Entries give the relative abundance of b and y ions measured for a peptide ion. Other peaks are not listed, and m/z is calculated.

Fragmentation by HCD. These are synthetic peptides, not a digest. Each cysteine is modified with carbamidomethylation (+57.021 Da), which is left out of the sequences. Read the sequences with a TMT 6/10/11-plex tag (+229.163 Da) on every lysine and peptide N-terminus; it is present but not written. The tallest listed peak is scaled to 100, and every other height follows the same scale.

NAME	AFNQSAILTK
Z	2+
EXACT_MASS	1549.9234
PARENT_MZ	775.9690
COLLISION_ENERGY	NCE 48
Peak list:
301.21 : 100 <b1>; 376.28 : 44 <y1>; 448.28 : 42 <b2>; 477.32 : 36 <y2>; 562.32 : 45 <b3>
590.41 : 27 <y3>; 690.38 : 31 <b4>; 703.49 : 9 <y4>; 774.53 : 4 <y5>; 777.41 : 34 <b5>
848.45 : 26 <b6>; 861.56 : 3 <y6>; 961.53 : 7 <b7>

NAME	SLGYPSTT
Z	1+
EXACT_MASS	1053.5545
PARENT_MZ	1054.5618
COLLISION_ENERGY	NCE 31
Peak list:
221.11 : 2 <y2>; 317.20 : 18 <b1>; 405.20 : 12 <y4>; 430.29 : 21 <b2>; 487.31 : 69 <b3>
568.26 : 3 <y5>; 650.37 : 100 <b4>; 747.42 : 4 <b5>; 834.46 : 10 <b6>; 935.50 : 9 <b7>

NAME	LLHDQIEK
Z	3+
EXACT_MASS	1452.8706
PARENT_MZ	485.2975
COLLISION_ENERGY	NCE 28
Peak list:
297.20 : 15 <b3^2>; 309.70 : 2 <y3^2>; 343.25 : 3 <b1>; 354.72 : 41 <b4^2>; 373.73 : 2 <y4^2>
376.28 : 23 <y1>; 418.75 : 100 <b5^2>; 431.25 : 2 <y5^2>; 456.34 : 18 <b2>; 475.29 : 25 <b6^2>
499.78 : 3 <y6^2>; 505.32 : 71 <y2>; 539.81 : 8 <b7^2>; 593.40 : 12 <b3>; 618.40 : 30 <y3>
708.42 : 10 <b4>; 746.46 : 7 <y4>; 836.48 : 2 <b5>; 861.49 : 3 <y5>

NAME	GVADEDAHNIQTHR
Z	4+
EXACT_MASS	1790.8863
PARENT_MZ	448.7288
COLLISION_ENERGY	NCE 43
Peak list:
156.59 : 4 <y2^2>; 175.12 : 51 <y1>; 287.19 : 91 <b1>; 312.18 : 18 <y2>; 386.26 : 100 <b2>
413.23 : 25 <y3>; 453.24 : 5 <y7^2>; 457.30 : 32 <b3>; 512.75 : 3 <b8^2>; 541.28 : 16 <y4>
569.77 : 3 <b9^2>; 572.32 : 35 <b4>; 654.37 : 12 <y5>; 701.37 : 3 <b5>; 768.41 : 20 <y6>
816.39 : 13 <b6>; 887.43 : 8 <b7>; 905.47 : 3 <y7>

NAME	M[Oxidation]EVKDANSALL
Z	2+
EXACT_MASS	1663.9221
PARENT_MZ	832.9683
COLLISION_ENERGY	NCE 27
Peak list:
245.19 : 3 <y2>; 377.21 : 4 <b1>; 506.25 : 5 <b2>; 539.30 : 39 <b5^2>; 574.82 : 5 <b6^2>
588.34 : 2 <y6>; 605.32 : 4 <b3>; 631.84 : 9 <b7^2>; 675.36 : 17 <b8^2>; 710.88 : 59 <b9^2>
767.42 : 100 <b10^2>; 1060.62 : 2 <y8>; 1077.60 : 1 <b5>; 1159.69 : 3 <y9>; 1288.73 : 3 <y10>

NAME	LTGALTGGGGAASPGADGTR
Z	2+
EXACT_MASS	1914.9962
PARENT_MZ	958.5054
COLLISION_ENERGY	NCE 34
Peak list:
175.12 : 27 <y1>; 333.19 : 100 <y3>; 343.25 : 42 <b1>; 444.30 : 19 <b2>; 501.32 : 14 <b3>
572.36 : 28 <b4>; 673.33 : 21 <y7>; 685.44 : 27 <b5>; 760.36 : 9 <y8>; 786.49 : 15 <b6>
843.51 : 7 <b7>; 902.43 : 5 <y10>; 1073.50 : 8 <y13>; 1085.62 : 8 <b11>; 1130.52 : 15 <y14>
1156.65 : 13 <b12>; 1231.57 : 16 <y15>; 1243.68 : 18 <b13>; 1344.65 : 12 <y16>; 1472.71 : 10 <y18>
1573.76 : 7 <y19>; 1583.82 : 11 <b17>

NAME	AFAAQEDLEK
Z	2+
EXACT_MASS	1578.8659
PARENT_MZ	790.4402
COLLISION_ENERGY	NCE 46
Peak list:
301.21 : 100 <b1>; 376.28 : 31 <y1>; 448.28 : 71 <b2>; 505.32 : 12 <y2>; 519.31 : 51 <b3>
590.35 : 22 <b4>; 618.40 : 12 <y3>; 718.41 : 8 <b5>; 733.43 : 4 <y4>; 847.45 : 3 <b6>
862.47 : 2 <y5>; 962.48 : 9 <b7>

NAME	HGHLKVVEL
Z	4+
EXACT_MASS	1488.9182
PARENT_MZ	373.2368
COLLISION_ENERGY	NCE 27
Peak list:
132.10 : 15 <y1>; 281.16 : 19 <b3^2>; 337.70 : 9 <b4^2>; 344.56 : 93 <b5^3>; 367.23 : 2 <b1>
377.58 : 100 <b6^3>; 410.60 : 22 <b7^3>; 424.25 : 3 <b2>; 453.62 : 26 <b8^3>; 516.33 : 6 <b5^2>
561.31 : 7 <b3>; 565.86 : 3 <b6^2>

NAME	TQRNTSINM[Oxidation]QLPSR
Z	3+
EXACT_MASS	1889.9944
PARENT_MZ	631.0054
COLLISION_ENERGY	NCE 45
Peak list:
175.12 : 90 <y1>; 180.11 : 3 <y3^2>; 262.15 : 10 <y2>; 308.19 : 23 <b3^2>; 331.22 : 23 <b1>
359.20 : 85 <y3>; 365.21 : 9 <b4^2>; 415.74 : 9 <b5^2>; 459.25 : 54 <b6^2>; 472.29 : 36 <y4>
515.80 : 35 <b7^2>; 572.82 : 100 <b8^2>; 600.35 : 39 <y5>; 615.38 : 8 <b3>; 646.33 : 5 <b9^2>
710.36 : 3 <b10^2>; 830.47 : 4 <b5>; 861.42 : 3 <y7>; 917.50 : 12 <b6>; 1030.58 : 5 <b7>
1144.63 : 12 <b8>

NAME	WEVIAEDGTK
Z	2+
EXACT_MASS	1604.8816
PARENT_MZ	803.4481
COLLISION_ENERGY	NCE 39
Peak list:
376.28 : 32 <y1>; 416.25 : 39 <b1>; 477.32 : 8 <y2>; 534.34 : 100 <y3>; 545.29 : 95 <b2>
644.36 : 67 <b3>; 649.37 : 22 <y4>; 757.44 : 38 <b4>; 778.41 : 18 <y5>; 828.48 : 19 <b5>
849.45 : 36 <y6>; 957.52 : 10 <b6>; 962.54 : 22 <y7>; 1061.60 : 12 <y8>; 1072.55 : 23 <b7>
1129.57 : 4 <b8>; 1190.65 : 12 <y9>; 1230.62 : 3 <b9>